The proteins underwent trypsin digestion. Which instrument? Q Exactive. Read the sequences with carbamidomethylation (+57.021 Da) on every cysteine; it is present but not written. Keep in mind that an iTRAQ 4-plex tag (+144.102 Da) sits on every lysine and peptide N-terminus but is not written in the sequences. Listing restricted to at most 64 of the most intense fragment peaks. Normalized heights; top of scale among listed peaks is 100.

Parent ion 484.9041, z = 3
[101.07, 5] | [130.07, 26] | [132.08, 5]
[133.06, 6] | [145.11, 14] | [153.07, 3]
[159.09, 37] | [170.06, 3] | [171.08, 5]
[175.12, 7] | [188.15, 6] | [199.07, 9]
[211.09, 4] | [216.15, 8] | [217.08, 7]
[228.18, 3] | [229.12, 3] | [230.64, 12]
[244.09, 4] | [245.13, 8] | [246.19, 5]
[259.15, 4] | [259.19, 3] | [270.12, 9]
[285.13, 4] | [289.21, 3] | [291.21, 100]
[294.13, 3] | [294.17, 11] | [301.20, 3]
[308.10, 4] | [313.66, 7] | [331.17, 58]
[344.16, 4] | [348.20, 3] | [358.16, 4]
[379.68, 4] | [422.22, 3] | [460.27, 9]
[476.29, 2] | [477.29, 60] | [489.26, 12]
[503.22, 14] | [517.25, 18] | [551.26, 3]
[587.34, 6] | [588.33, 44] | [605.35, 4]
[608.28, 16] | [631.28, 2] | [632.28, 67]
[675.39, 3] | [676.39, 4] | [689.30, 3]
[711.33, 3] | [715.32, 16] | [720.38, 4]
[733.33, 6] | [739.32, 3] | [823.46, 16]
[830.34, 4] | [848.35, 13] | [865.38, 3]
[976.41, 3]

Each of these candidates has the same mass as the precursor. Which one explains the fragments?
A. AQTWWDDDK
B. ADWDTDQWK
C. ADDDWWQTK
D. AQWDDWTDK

Answer: B
Matched b and y ion counts: 2 for A, 11 for B, 3 for C and 2 for D.

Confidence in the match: almost certain
Peak identities: 101.07 is Imm-Q, 145.11 is cleaved tag, 159.09 is Imm-W, 188.15 is a1, 199.07 is DT-H2O internal, 216.15 is b1, 217.08 is DT internal, 230.64 is y2-NH3++, 244.09 is DQ internal, 291.21 is y1, 331.17 is b2, 460.27 is y2-NH3, 477.29 is y2, 489.26 is a3, 517.25 is b3, 587.34 is y3-H2O, 588.33 is y3-NH3, 605.35 is y3, 632.28 is b4, 715.32 is b5-H2O, 720.38 is y4, 733.33 is b5, 830.34 is b6-H2O, 848.35 is b6, 976.41 is b7